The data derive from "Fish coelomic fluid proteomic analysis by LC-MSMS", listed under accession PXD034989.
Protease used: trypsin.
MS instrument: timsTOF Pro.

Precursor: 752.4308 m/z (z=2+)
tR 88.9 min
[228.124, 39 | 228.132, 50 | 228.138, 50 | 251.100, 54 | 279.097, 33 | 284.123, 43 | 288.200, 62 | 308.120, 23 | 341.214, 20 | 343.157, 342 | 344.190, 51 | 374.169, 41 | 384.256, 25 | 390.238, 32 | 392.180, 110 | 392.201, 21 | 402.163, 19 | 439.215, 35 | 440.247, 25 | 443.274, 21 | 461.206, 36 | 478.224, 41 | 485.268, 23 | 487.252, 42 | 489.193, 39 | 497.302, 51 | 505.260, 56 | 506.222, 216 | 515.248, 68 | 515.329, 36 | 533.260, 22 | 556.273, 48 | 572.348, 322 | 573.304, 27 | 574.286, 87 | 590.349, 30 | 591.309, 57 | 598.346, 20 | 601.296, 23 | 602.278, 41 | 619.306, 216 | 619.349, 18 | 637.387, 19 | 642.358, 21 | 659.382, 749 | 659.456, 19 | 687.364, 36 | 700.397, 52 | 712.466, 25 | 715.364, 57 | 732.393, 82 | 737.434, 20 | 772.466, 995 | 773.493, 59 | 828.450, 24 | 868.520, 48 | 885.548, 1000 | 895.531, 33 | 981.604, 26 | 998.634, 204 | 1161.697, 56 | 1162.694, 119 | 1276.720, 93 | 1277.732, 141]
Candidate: NLDYLLLSGNLLR (prob. 99%)
Modified residues: none; Mass error: +0.9 ppm; Residues the ladder does not order: N1-L2, N10-L11, L12-R13
Ions assigned:
ion	m/z
y8	885.548
y7	772.466
y6	659.382
b3	343.157
y5	572.348
b4	506.222
b5	619.306
y9	998.634
y11 13C	1277.732
int. LDY	392.180
y11	1276.720
b6	732.393
y2	288.200
a5	591.309
b6-NH3	715.364
y10	1161.697
int. LDYL	505.260
int. DY-CO	251.100
b2	228.132
y8-NH3	868.520
a4	478.224
b5-NH3	602.278
b4-NH3	489.193
y4	515.329
int. DY	279.097
int. YLL	390.238
y9-NH3	981.604
y3-NH3	384.256
b7-NH3	828.450
b5-H2O	601.296
y6-NH3	642.358
y8++	443.274
int. NLL	341.214